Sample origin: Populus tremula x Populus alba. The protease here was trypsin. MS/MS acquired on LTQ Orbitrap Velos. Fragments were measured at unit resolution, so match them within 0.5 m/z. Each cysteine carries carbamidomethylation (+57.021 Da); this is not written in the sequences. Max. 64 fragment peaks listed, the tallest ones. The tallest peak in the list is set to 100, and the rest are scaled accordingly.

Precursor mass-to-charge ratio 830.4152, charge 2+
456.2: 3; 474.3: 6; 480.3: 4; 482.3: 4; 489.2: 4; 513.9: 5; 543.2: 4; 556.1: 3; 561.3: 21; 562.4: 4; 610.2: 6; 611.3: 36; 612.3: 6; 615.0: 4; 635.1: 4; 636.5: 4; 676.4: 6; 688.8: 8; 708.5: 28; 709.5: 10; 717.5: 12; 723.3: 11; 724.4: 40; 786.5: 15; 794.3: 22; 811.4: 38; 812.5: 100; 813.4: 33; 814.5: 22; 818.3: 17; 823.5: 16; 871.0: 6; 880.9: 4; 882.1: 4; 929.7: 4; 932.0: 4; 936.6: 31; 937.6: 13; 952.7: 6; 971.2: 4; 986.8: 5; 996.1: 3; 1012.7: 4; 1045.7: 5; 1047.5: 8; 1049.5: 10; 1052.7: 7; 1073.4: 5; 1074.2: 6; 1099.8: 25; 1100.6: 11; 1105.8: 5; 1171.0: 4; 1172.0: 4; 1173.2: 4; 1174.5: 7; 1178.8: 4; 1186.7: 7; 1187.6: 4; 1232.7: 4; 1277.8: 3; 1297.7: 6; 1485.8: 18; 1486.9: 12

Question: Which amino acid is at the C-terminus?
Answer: Arginine, symbol R.

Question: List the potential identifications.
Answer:
- [Gln->pyro-Glu]-QLEQEILDFSEGLR - high

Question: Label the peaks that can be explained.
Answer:
474.3: y4
482.3: b4
561.3: y5
562.4: y5 M+1
611.3: b5
612.3: b5 M+1
708.5: y6
709.5: y6 M+1
724.4: b6
823.5: y7
936.6: y8
937.6: y8 M+1
952.7: b8
1049.5: y9
1099.8: b9
1178.8: y10
1186.7: b10
1187.6: b10 M+1
1297.7: b11-H2O
1485.8: b13
1486.9: b13 M+1